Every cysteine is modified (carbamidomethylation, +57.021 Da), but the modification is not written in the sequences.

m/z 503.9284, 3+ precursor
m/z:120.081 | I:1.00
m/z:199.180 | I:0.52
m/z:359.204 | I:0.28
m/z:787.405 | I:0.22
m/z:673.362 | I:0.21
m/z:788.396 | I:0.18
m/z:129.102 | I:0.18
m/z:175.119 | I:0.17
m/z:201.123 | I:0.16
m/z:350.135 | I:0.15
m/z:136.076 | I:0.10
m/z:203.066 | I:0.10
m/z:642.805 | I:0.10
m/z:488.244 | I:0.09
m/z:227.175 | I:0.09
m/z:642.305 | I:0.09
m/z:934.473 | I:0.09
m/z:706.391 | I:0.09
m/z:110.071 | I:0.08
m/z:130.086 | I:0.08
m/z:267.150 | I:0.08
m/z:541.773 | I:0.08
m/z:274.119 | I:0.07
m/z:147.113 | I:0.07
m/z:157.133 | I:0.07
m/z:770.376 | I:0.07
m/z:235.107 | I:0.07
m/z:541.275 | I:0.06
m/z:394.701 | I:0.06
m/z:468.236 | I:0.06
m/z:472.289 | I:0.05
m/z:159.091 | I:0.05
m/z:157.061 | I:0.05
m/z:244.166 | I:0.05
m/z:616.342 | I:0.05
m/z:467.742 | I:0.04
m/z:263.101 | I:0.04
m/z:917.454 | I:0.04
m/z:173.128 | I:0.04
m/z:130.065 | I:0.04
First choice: LLSDFFNGKEPSR (confidence 99%)
Mass error: +0.7 ppm
Backbone bonds with an ion: 9 of 12
From protein: Heat shock protein 70 (PANT1444_LOCUS8553, A0A7S0HIU1)
Measured neutral mass: 1508.763 Da
Ion assignments: y1+ (175.119) | y3+ (359.204) | y4+ (488.244) | y5+ (616.342) | y6+ (673.362) | y7+ (787.405) | y8+ (934.473) | y8++ (467.742) | y9++ (541.275) | y11++ (642.305) | b2+ (227.175) | y7-NH3+ (770.376) | y8-NH3+ (917.454) | a2+ (199.180) | internal LS-CO (173.128) | internal LS (201.123) | internal SD (203.066) | internal DF-CO (235.107) | internal DF (263.101) | internal SDF (350.135) | imm(F) (120.081) | y9++ isotope (541.773) | y11++ isotope (642.805)

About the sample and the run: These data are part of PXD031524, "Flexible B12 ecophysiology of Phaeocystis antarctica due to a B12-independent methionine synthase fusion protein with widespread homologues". Sample species: Phaeocystis antarctica. Proteolysis was carried out with trypsin. Which instrument? Q Exactive.